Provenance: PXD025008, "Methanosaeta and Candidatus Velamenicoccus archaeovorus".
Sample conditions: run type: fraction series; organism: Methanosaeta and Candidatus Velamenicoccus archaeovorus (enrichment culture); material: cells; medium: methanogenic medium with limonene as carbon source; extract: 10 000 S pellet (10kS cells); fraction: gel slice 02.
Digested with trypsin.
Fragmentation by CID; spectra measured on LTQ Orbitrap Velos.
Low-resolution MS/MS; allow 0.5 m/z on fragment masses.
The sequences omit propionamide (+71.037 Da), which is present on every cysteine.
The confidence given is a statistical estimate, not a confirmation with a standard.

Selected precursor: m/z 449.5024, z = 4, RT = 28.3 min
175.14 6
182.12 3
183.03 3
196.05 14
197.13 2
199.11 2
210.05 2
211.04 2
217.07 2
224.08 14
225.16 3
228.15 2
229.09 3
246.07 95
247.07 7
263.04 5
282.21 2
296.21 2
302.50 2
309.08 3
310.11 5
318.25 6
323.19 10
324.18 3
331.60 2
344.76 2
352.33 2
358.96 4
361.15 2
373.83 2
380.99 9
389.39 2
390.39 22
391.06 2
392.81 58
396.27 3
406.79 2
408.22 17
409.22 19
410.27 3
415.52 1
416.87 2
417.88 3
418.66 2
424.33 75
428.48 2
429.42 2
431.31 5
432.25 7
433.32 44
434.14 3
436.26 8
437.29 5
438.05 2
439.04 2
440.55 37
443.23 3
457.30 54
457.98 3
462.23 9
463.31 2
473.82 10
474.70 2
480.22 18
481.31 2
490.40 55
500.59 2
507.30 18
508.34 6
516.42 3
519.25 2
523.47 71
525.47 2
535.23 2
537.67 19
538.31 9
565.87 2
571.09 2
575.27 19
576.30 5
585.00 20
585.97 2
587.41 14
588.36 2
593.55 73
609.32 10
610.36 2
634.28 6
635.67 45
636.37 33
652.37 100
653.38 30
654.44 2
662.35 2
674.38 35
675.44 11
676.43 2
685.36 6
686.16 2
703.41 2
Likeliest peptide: QVVVVPVKAEHEAYAR
Match confidence: 99%
Elemental formula: C81H131N23O23 | Intensity explained: 40% | Backbone bonds with an ion: 11 of 15 | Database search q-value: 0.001 | Measured neutral mass: 1793.980 Da
Peak annotations:
| m/z | ion |
|---|---|
| 175.14 | y1 |
| 246.07 | y2 |
| 408.22 | b4-H2O |
| 409.22 | y3 |
| 410.27 | y3 M+1 |
| 424.33 | y11+++ |
| 462.23 | y4-H2O |
| 463.31 | y4-H2O M+1 |
| 473.82 | y8++ |
| 480.22 | y4 |
| 481.31 | y4 M+1 |
| 490.40 | y13+++ |
| 507.30 | b5-H2O |
| 523.47 | y14+++ |
| 537.67 | y9++ |
| 585.00 | b11-H2O++ |
| 587.41 | y10++ |
| 609.32 | y5 |
| 610.36 | y5 M+1 |
| 635.67 | y11++ |